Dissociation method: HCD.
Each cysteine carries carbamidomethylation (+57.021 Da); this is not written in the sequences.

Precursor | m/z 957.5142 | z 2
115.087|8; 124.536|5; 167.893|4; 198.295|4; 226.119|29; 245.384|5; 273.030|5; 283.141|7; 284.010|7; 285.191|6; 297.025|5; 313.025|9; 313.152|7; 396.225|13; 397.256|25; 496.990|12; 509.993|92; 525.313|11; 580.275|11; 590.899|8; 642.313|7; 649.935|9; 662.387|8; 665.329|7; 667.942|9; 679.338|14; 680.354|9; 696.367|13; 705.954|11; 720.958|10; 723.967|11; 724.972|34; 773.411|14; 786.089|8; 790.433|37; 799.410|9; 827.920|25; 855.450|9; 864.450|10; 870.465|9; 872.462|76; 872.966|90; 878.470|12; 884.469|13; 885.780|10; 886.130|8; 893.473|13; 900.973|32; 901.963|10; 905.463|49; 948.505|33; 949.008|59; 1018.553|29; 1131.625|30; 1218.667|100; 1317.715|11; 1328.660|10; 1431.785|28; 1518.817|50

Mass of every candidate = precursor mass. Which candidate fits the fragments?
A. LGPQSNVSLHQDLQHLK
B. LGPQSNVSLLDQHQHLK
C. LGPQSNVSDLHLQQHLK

Result: B, LGPQSNVSLLDQHQHLK. b and y ions with a match: 14 for A, 16 for B and 13 for C.

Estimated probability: 99%
Fragment assignments: y10 (1218.667) | y15^2 13C (872.966) | y15^2 (872.462) | parent-NH3^2 (949.008) | y13 (1518.817) | y7 (905.463) | y6 (790.433) | parent-H2O^2 (948.505) | y16^2 (900.973) | y9 (1131.625) | y8 (1018.553) | int. PQ (226.119) | y12 (1431.785) | y3 (397.256) | b15^2 (827.920) | y6-NH3 (773.411) | b7-NH3 (679.338) | b7 (696.367) | b4 (396.225) | b16^2 (884.469) | b9-H2O (878.470) | b6-NH3 (580.275) | y4 (525.313) | y11 (1317.715) | int. GPQ (283.141) | int. PQS (313.152)